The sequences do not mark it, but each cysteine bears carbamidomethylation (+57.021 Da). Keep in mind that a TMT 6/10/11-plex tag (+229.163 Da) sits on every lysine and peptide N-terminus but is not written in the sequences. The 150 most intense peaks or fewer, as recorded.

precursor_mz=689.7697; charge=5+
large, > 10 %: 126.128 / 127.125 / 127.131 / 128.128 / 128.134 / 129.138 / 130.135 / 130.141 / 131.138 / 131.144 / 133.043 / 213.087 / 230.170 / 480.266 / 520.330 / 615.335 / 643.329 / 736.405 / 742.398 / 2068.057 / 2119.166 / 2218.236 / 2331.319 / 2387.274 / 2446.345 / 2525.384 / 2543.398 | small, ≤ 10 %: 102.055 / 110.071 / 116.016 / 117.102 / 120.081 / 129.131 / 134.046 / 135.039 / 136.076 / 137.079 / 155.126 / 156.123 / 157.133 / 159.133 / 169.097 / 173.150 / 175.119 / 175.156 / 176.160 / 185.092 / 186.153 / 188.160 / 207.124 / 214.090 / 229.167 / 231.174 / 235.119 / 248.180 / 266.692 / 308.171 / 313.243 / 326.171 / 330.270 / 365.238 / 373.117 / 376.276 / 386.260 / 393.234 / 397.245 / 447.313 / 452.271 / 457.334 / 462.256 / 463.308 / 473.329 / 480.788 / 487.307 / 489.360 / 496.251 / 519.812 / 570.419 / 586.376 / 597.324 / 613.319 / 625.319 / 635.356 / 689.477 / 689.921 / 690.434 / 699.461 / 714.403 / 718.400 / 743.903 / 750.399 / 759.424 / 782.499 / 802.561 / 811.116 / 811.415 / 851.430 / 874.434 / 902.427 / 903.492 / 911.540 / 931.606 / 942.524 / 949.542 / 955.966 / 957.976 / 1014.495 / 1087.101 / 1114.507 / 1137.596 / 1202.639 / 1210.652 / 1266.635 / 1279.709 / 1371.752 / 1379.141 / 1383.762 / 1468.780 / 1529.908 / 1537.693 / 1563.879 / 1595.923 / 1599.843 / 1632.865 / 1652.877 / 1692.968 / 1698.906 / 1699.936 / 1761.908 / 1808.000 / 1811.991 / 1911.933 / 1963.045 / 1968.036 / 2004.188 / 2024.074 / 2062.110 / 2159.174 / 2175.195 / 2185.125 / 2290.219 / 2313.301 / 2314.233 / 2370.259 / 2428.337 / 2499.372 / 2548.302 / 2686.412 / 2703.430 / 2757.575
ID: YSYVCPDLVKEFNKYDTDGSK, 99%
Molecular formula: C145[13C]16H246N30[15N]4O46S | Calculated mass: 3443.8094 Da | Explained intensity: 78% | Bonds covered: 19 of 20 | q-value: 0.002 | Neutral mass: 3443.812 Da | Residues whose order the peaks leave open: F12-N13
Annotated peaks:
y1+	376.276
y2+	463.308
y3+	520.330
y4+	635.356
y5+	736.405
y6+	851.430
y7+	1014.495
y8+	1371.752
y10+	1632.865
y11+	1761.908
y12+	2119.166
y13+	2218.236
y14+	2331.319
y15+	2446.345
y16+	2543.398
y17+	2703.430
b1+	393.234
b2+	480.266
b3+	643.329
b4+	742.398
b5+	902.427
b7+	1114.507
b14+++	811.116
y5-H2O+	718.400
y9-NH3+	1468.780
y14-H2O+	2313.301
y15-H2O+	2428.337
y16-H2O+	2525.384
y17-NH3+	2686.412
b2-H2O+	462.256
b3-H2O+	625.319
a1+	365.238
a2+	452.271
a3+	615.335
a4+	714.403
a5+	874.434
PD-CO internal	185.092
PD internal	213.087
PDL internal	326.171
CPD internal	373.117
VK internal	457.334
KE internal	487.307
LVK internal	570.419
VKE internal	586.376
LVKE internal	699.461
NKYD internal	750.399
PDLVK internal	782.499
PDLVKE internal	911.540
immonium E	102.055
immonium F	120.081
immonium C(cam)	133.043
immonium Y	136.076
tag ion	230.170
reporter ion	126.128
reporter ion	127.125
reporter ion	127.131
reporter ion	128.128
reporter ion	128.134
reporter ion	129.131
reporter ion	129.138
reporter ion	130.135
reporter ion	130.141
reporter ion	131.138
reporter ion	131.144
immonium C(cam) isotope	134.046
immonium Y isotope	137.079
PD internal isotope	214.090
tag ion isotope	231.174

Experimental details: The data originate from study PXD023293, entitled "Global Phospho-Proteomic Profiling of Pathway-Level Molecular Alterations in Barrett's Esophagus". Origin (species): Homo sapiens. Experimental condition: material: esophageal biopsy; multiplexed: Barrett's esophagus, paired adjacent normal and non-Barrett's control biopsies. Enzyme: trypsin. Acquisition instrument: Q Exactive HF-X. Processing: isotope clusters collapsed and converted to charge 1; other peaks left as measured.